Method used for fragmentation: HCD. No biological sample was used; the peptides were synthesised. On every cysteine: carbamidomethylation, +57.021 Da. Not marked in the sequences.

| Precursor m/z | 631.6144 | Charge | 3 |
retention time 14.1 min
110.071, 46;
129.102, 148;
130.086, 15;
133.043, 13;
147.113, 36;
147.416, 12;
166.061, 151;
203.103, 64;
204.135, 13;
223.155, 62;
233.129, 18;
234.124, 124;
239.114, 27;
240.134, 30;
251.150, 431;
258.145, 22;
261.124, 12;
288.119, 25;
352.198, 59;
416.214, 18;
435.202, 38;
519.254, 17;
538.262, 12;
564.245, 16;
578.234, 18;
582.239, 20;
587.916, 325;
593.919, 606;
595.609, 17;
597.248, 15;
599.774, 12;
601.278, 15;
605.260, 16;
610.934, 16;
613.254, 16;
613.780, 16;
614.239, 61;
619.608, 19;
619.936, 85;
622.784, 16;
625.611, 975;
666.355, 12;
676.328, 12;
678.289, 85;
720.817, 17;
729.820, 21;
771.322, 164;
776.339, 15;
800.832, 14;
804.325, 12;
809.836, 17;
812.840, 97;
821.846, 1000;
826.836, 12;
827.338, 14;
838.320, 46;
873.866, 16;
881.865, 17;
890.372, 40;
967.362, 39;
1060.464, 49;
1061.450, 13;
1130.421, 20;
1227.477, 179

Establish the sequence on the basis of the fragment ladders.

The precursor has m/z 631.6144 and charge 3+, which gives a neutral mass of 1891.821 Da.

The y ladder begins at 19.018 (water plus a proton) and is read from the C-terminus:
y1 147.113: +128.095 = K
y3 435.202: +288.089 = possibly C(+57.02) + Q
y4 564.245: +129.043 = E
y5 678.289: +114.044 = N
y6 838.320: +160.031 = C(+57.02)
y7 967.362: +129.042 = E
y8 1130.421: +163.059 = Y
y9 1227.477: +97.056 = P
Spacing between the final y ion and MH+: 665.35 = residues not identified by this step

The b ladder begins at 1.007 (a proton) and is read from the N-terminus:
b2 251.150: +250.143 = possibly H + L/I
b3 352.198: +101.048 = T
b? 538.262: +186.064 = possibly W, or A + D, or E + G
b? 666.355: +128.093 = K

That gives [250.143]T[186.064]KPYECNE[288.089]K; these steps do not settle the rest.

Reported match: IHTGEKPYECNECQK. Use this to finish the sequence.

IH accounts for the 250.143 gap (calc. 250.143).
GE accounts for the 186.064 gap (calc. 186.064).
C[Carbamidomethyl]Q accounts for the 288.089 gap (calc. 288.089).
Whole peptide: calculated 1891.819 Da, measured 1891.821.

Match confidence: very high, 99%
Fragment assignments:
147.11,y1
435.20,y3
564.25,y4
678.29,y5
838.32,y6
967.36,y7
1130.42,y8
1227.48,y9
614.24,y9^2
771.32,y12^2
821.85,y13^2
890.37,y14^2
593.92,y14^3
251.15,b2
352.20,b3
538.26,b5
666.36,b6
729.82,b12^2
809.84,b13^2
873.87,b14^2
129.10,y1-H2O
130.09,y1-NH3
258.15,y2-NH3
812.84,y13-H2O^2
881.87,y14-NH3^2
519.25,b9-H2O^2
720.82,b12-H2O^2
800.83,b13-H2O^2
223.16,a2
625.61,p-H2O^3
233.13,int(PY-CO)
239.11,int(HT)
261.12,int(PY)
288.12,int(TGE)
416.21,int(TGEK)
110.07,imm. H
133.04,imm. C(cam)